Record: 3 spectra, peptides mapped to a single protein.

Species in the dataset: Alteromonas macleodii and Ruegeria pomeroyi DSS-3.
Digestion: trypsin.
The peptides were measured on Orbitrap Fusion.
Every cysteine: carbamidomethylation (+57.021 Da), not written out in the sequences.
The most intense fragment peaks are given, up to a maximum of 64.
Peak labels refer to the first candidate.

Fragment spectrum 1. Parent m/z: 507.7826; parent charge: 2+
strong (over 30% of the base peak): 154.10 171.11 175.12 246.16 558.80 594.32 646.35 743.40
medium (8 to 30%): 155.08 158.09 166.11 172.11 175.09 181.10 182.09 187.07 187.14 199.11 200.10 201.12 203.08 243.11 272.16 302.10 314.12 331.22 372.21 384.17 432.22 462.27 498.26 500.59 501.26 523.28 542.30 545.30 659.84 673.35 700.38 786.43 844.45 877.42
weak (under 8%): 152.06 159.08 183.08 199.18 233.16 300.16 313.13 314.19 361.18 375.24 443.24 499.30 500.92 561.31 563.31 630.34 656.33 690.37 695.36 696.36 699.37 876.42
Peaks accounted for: y_1-17 (158.09) | int(AD-28) (159.08) | b_2 (171.11) | y_1 (175.12) | int(TP-18) (181.10) | int(AD) (187.07) | int(TP) (199.11) | y_2 (246.16) | b_3 (272.16) | int(TPT) (300.16) | y_3 (361.18) | y_7(2+) (372.21) | y_4 (432.22) | int(PTIAD) (498.26) | y_5 (545.30) | y_6 (646.35) | y_7 (743.40) | y_8 (844.45)
Sequences that fit:
#1 GITPTIADAR | 0.99

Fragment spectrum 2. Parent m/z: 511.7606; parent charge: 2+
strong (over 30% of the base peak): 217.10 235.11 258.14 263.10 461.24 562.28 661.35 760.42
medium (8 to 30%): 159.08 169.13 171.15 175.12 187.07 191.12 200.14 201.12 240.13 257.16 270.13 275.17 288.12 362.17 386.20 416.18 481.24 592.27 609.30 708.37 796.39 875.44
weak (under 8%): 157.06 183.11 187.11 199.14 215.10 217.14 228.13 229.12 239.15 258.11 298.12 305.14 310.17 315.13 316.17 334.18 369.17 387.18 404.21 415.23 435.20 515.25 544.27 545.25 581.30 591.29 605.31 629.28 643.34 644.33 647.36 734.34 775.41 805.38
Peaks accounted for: int(TG) (159.08) | int(VV-28) (171.15) | int(VT-18) (183.11) | int(GE) (187.07) | int(DV-28) (187.11) | int(VV) (199.14) | int(VT) (201.12) | int(DV) (215.10) | a_2 (235.11) | y_2-18 (257.16) | int(EQ) (258.11) | y_2-17 (258.14) | b_2 (263.10) | y_2 (275.17) | int(TGE) (288.12) | int(GEQ) (315.13) | a_3 (334.18) | b_3 (362.17) | y_3-18 (386.20) | y_3-17 (387.18) | y_3 (404.21) | int(TGEQ) (416.18) | b_4 (461.24) | b_5-18 (544.27) | y_5-17 (545.25) | b_5 (562.28) | y_6-18 (643.34) | y_6-17 (644.33) | y_6 (661.35) | y_7 (760.42) | y_8 (875.44)
Sequences that fit:
#1 FDVVTGEQK | 0.99

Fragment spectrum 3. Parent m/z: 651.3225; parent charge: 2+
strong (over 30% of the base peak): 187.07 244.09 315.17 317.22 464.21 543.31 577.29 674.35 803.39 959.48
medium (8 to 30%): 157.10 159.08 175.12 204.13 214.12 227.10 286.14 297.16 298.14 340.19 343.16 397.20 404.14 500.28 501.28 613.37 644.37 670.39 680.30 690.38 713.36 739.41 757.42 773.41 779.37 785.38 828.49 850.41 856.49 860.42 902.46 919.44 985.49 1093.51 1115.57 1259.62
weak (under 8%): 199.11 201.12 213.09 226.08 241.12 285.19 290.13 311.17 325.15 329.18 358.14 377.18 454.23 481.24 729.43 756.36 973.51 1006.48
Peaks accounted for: int(GV) (157.10) | a_2 (159.08) | b_2 (187.07) | int(PE-28) (199.11) | y_2 (204.13) | int(GVG) (214.12) | b_3-18 (226.08) | int(PE) (227.10) | b_3 (244.09) | int(EGV) (286.14) | a_4 (315.17) | y_3 (317.22) | b_4-18 (325.15) | int(PEL) (340.19) | b_4 (343.16) | int(EMP) (358.14) | int(PELG) (397.20) | b_6-18 (481.24) | y_5 (543.31) | y_6 (674.35) | y_7-18 (785.38) | y_7 (803.39) | y_8 (902.46) | y_9 (959.48) | y_11 (1115.57)
Sequences that fit:
#1 GEGVGVEMPELGK | 0.99
Another precursor seems to contribute: TREILGSVSSNDILSSDR, charge 3, m/z 650.34; its peaks: y_1 (175.12) | y_3 (377.18) | y_4 (464.21) | b_4 (500.28) | y_5 (577.29) | b_5 (613.37) | b_6 (670.39) | y_6 (690.38) | b_7 (757.42) | b_8 (856.49) | y_8 (919.44) | y_9 (1006.48) | y_10 (1093.51) | b_12 (1259.62)

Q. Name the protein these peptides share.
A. 1-deoxy-D-xylulose-5-phosphate synthase (dxs, Q5LX42, Ruegeria pomeroyi).

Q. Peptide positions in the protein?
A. FDVVTGEQK (309-317), GEGVGVEMPELGK (484-496), GITPTIADAR (535-544).

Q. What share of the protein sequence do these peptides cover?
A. 32 of 642 amino acid residues (5%).